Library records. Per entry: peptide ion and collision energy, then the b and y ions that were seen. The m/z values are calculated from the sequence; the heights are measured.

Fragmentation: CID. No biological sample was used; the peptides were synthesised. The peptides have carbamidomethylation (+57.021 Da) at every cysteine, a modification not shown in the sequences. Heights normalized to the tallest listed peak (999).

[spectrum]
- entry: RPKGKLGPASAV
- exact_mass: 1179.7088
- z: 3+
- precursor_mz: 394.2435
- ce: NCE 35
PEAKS
118.086 [57] y1+
189.123 [40] y2+
220.142 [2] b4++
254.161 [19] b2+
276.155 [17] y3+
284.190 [9] b5++
369.243 [27] b7++
371.727 [296] y8++
382.256 [181] b3+
400.237 [3] y9++
417.769 [3] b8++
439.278 [19] b4+
444.245 [16] y5+
453.288 [99] b9++
464.285 [11] y10++
496.804 [342] b10++
501.267 [37] y6+
532.322 [999] b11++
567.373 [1] b5+
614.351 [1] y7+
680.457 [11] b6+
799.467 [2] y9+
905.568 [1] b9+

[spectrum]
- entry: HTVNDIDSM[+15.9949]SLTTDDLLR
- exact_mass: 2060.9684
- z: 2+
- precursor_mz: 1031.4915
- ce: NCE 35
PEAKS
338.182 [40] b3+
401.287 [195] y3+
452.225 [44] b4+
516.314 [308] y4+
517.280 [33] y9++
558.735 [5] b10++
567.252 [270] b5+
590.798 [18] y10++
615.277 [24] b11++
631.341 [118] y5+
634.314 [24] y11++
665.801 [11] b12++
680.336 [181] b6+
716.325 [10] b13++
732.389 [203] y6+
773.838 [6] b14++
795.363 [638] b7+
805.883 [23] y14++
831.352 [18] b15++
833.436 [488] y7+
862.904 [10] y15++
882.395 [73] b8+
887.894 [21] b16++
944.436 [31] b17++
946.520 [167] y8+
962.962 [47] y17++
1033.552 [38] y9+
1116.463 [114] b10+
1180.588 [146] y10+
1229.547 [167] b11+
1267.620 [999] y11+
1330.594 [99] b12+
1382.647 [578] y12+
1431.642 [180] b13+
1495.731 [526] y13+
1546.669 [281] b14+
1610.758 [124] y14+
1661.696 [189] b15+
1724.801 [227] y15+
1774.780 [47] b16+
1823.869 [315] y16+
1887.864 [84] b17+
1924.917 [61] y17+

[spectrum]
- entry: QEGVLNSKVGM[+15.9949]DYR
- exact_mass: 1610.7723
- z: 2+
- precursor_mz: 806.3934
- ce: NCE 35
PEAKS
258.108 [16] b2+
315.130 [15] b3+
338.182 [999] y2+
414.198 [29] b4+
453.209 [39] y3+
478.264 [16] b9++
486.234 [28] y8++
506.775 [7] b10++
527.282 [30] b5+
543.256 [47] y9++
580.292 [17] b11++
599.798 [48] y10++
600.245 [46] y4+
637.806 [3] b12++
641.325 [70] b6+
649.332 [15] y11++
657.266 [342] y5+
677.843 [449] y12++
719.338 [15] b13++
728.357 [23] b7+
742.364 [247] y13++
756.334 [351] y6+
856.452 [42] b8+
884.429 [113] y7+
955.521 [71] b9+
971.461 [236] y8+
1012.542 [9] b10+
1085.504 [230] y9+
1159.578 [14] b11+
1198.589 [172] y10+
1274.604 [406] b12+
1297.657 [9] y11+
1354.678 [31] y12+
1437.668 [21] b13+

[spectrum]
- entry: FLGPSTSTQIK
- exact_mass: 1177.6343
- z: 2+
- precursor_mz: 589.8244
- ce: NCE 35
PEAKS
260.197 [18] y2+
261.160 [183] b2+
318.181 [78] b3+
382.711 [3] y7++
388.255 [11] y3+
415.234 [4] b4+
431.237 [141] y8++
459.748 [553] y9++
489.303 [33] y4+
502.266 [11] b5+
516.290 [86] y10++
576.335 [88] y5+
603.314 [9] b6+
677.383 [61] y6+
690.346 [6] b7+
764.415 [59] y7+
791.393 [4] b8+
861.468 [234] y8+
918.489 [999] y9+
919.452 [332] b9+
1031.573 [10] y10+
1032.536 [42] b10+

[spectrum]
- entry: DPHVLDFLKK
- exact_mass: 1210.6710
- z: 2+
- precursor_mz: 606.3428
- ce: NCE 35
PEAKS
213.087 [9] b2+
275.208 [59] y2+
281.653 [2] b5++
325.697 [2] y5++
339.166 [3] b6++
350.146 [98] b3+
388.292 [22] y3+
431.773 [25] y7++
449.214 [123] b4+
469.243 [9] b8++
533.290 [20] b9++
535.360 [575] y4+
562.298 [315] b5+
650.387 [168] y5+
677.325 [178] b6+
763.471 [999] y6+
824.394 [37] b7+
862.540 [833] y7+
937.478 [164] b8+
999.599 [88] y8+
1065.573 [118] b9+
1096.651 [1] y9+

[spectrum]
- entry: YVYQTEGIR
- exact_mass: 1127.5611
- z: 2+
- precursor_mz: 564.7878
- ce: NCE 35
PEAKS
175.119 [79] y1+
237.637 [2] y4++
263.139 [256] b2+
288.161 [16] y5++
288.203 [16] y2+
345.224 [89] y3+
352.190 [4] y6++
426.202 [72] b3+
433.722 [237] y7++
474.267 [98] y4+
483.256 [8] y8++
554.261 [58] b4+
575.315 [196] y5+
655.309 [44] b5+
703.373 [176] y6+
784.351 [40] b6+
841.373 [7] b7+
866.437 [999] y7+
954.457 [57] b8+
965.505 [29] y8+

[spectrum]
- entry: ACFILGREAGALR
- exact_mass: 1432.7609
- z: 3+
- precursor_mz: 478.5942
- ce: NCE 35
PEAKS
175.119 [2] y1+
180.124 [2] y3++
208.634 [1] y4++
232.075 [96] b2+
244.153 [2] y5++
288.203 [29] y2+
359.240 [5] y3+
379.143 [54] b3+
386.725 [27] y7++
409.721 [23] b7++
415.236 [153] y8++
416.262 [74] y4+
471.778 [112] y9++
487.299 [18] y5+
492.228 [19] b4+
509.761 [23] b9++
528.320 [219] y10++
538.271 [5] b10++
573.790 [4] b11++
601.854 [999] y11++
605.312 [34] b5+
616.341 [17] y6+
630.332 [1] b12++
662.333 [2] b6+
681.869 [17] y12++
818.434 [1] b7+
829.464 [1] y8+
947.477 [1] b8+
1018.514 [1] b9+
1075.535 [1] b10+
1146.572 [1] b11+

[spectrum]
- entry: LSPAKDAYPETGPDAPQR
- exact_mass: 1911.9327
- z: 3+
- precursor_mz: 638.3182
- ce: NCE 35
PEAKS
200.619 [5] y3++
201.123 [55] b2+
249.158 [1] b5++
293.651 [1] y5++
303.178 [4] y2+
342.177 [297] y6++
342.190 [297] b7++
369.213 [26] b4+
370.688 [106] y7++
400.230 [125] y3+
421.212 [222] y8++
423.721 [6] b8++
471.267 [101] y4+
472.248 [34] b9++
497.308 [5] b5+
534.259 [812] y10++
536.769 [89] b10++
586.294 [49] y5+
587.293 [246] b11++
612.335 [10] b6+
615.791 [536] y11++
615.804 [536] b12++
651.310 [4] y12++
683.347 [535] y6+
683.372 [535] b7+
721.844 [30] b14++
740.369 [252] y7+
757.362 [131] b15++
772.871 [31] y14++
805.888 [7] b16++
808.389 [14] y15++
841.416 [145] y8+
846.436 [551] b8+
856.916 [999] y16++
869.918 [22] b17++
943.488 [1] b9+
970.459 [31] y9+
1067.512 [22] y10+
1072.531 [145] b10+
1173.579 [56] b11+
1230.575 [61] y11+
1230.600 [61] b12+
1301.612 [3] y12+